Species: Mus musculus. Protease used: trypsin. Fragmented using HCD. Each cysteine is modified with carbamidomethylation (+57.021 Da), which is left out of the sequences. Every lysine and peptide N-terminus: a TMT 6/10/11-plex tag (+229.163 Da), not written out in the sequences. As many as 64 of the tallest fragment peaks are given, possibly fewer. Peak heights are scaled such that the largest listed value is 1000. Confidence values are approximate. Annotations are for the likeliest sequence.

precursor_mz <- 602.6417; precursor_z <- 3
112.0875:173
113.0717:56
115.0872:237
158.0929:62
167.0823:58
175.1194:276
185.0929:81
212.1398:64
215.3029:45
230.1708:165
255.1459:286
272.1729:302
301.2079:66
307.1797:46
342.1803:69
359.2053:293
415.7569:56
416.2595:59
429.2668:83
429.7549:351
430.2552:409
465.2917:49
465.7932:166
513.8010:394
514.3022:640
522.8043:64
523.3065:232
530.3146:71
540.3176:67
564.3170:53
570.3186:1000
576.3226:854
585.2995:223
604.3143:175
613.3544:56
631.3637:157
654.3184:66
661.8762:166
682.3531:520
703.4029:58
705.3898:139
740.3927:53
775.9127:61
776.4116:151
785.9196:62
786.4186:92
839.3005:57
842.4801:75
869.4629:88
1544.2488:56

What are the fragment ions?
[(112.09, "immonium R-NH3"), (158.09, "y1-NH3+"), (175.12, "y1+"), (230.17, "intact tag"), (255.15, "y2-NH3+"), (272.17, "y2+"), (301.21, "b1+"), (342.18, "y3-NH3+"), (359.21, "y3+"), (429.27, "b2+"), (429.75, "b6++"), (513.80, "b8-H3PO4++"), (530.31, "b3+"), (585.30, "y5+"), (613.35, "b4-H2O+"), (631.36, "b4+"), (682.35, "y6+")]

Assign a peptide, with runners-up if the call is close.
AQTTARVS(ph)PPESPR
How sure: 0.99

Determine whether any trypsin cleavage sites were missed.
Missed after R6; count 1.

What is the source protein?
Isoform 7 of Regulating synaptic membrane exocytosis protein 1 (Rims1, Q99NE5-7), residues 436 to 449; it is shared, with other genes numbering 1.

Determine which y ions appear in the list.
y1, y2, y3, y5 and y6.

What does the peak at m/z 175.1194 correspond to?
The annotation at m/z 175.1194 is y1+, which stands for the last residue (R), charge 1+.